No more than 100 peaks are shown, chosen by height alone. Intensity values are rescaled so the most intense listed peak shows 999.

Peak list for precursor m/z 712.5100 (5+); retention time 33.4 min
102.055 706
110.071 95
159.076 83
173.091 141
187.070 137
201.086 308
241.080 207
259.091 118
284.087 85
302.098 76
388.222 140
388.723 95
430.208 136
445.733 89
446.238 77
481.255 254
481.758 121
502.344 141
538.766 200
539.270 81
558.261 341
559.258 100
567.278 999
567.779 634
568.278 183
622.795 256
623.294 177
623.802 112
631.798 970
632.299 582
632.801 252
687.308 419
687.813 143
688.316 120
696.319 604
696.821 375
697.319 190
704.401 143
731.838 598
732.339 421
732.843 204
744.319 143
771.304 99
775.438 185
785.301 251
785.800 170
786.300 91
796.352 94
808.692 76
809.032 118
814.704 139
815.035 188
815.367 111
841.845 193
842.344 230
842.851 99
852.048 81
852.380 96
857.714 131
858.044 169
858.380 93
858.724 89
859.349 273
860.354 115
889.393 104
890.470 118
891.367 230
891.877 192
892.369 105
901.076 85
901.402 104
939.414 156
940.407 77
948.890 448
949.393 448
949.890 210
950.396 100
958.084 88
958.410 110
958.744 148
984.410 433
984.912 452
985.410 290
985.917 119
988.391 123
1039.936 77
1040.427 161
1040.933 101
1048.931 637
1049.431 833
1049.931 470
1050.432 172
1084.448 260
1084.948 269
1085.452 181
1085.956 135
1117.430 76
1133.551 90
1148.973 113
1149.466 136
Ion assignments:
mz,ion
502.344,y4
704.401,y6 +SD
775.438,y7 +A
388.222,y7 2+
890.470,y8 +D
445.733,y8 2+
481.255,y9 2+ +A
538.766,y10 2+ +D
1133.551,y11 +G
567.278,y11 2+
631.798,y12 2+ +E
696.319,y13 2+ +E
731.838,y14 2+ +A
796.352,y15 2+ +E
889.393,y17 2+ +DA
814.704,y23 3+
857.714,y24 3+ +E
958.084,y27 3+ +GDE
430.208,b4
558.261,b5 +Q
687.308,b6 +E
744.319,b7 +G
859.349,b8 +D
988.391,b9 +E
1117.430,b10 +E
785.301,b14 2+
841.845,b15 2+ +I
891.367,b16 2+ +V
948.890,b17 2+ +D
984.410,b18 2+ +A
1048.931,b19 2+ +E
1084.448,b20 2+ +A
1148.973,b21 2+ +E
622.795,y12-H2O 2+
1039.936,b19-H2O 2+
1040.427,b19-NH3 2+
159.076,AS internal
173.091,AE-CO internal
187.070,GE internal
201.086,AE internal
241.080,EE-H2O internal
259.091,EE internal
284.087,EGD-H2O internal
302.098,EGD internal
102.055,Imm-E
110.071,Imm-H
388.723,y7 2+ M+1
446.238,y8 2+ M+1
481.758,y9 2+ M+1
539.270,y10 2+ M+1
567.779,y11 2+ M+1
568.278,y11 2+ M+2
623.294,y12-H2O 2+ M+1
632.299,y12 2+ M+1
632.801,y12 2+ M+2
688.316,b6 M+1
696.821,y13 2+ M+1
697.319,y13 2+ M+2
732.339,y14 2+ M+1
732.843,y14 2+ M+2
785.800,b14 2+ M+1
786.300,b14 2+ M+2
815.035,y23 3+ M+1
815.367,y23 3+ M+2
842.344,b15 2+ M+1
842.851,b15 2+ M+2
858.044,y24 3+ M+1
858.380,y24 3+ M+2
860.354,b8 M+1
891.877,b16 2+ M+1
949.393,b17 2+ M+1
949.890,b17 2+ M+2
950.396,b17 2+ M+3
984.912,b18 2+ M+1
985.410,b18 2+ M+2
985.917,b18 2+ M+3
1040.933,b19-NH3 2+ M+1
1049.431,b19 2+ M+1
1049.931,b19 2+ M+2
1050.432,b19 2+ M+3
1084.948,b20 2+ M+1
1085.452,b20 2+ M+2
1085.956,b20 2+ M+3
1149.466,b21 2+ M+1
Best hit: SRGEQEGDEEEEGHIVDAEAEEGDADASDAKRK, 99%
Modifications: none; Error: -3.5 ppm; Share of listed intensity explained: 92%; Cleavages seen: 22 of 32; From protein: DNA-directed RNA polymerase I subunit RPA1 (POLR1A, O95602); Organism: Homo sapiens; Neutral mass: 3557.514 Da; Residues whose order the peaks leave open: S1-E4, E11-H14, S28-D29, A30-K33

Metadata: organism=Homo sapiens. Experimental condition: extract: whole proteome; method: triplex SILAC (light/medium/heavy), basic reversed-phase fractionation, Q Exactive; silac mix: light lenalidomide 1 uM, medium lenalidomide 10 uM, heavy DMSO; fraction: A. The protease used was trypsin. Ions fragmented via HCD.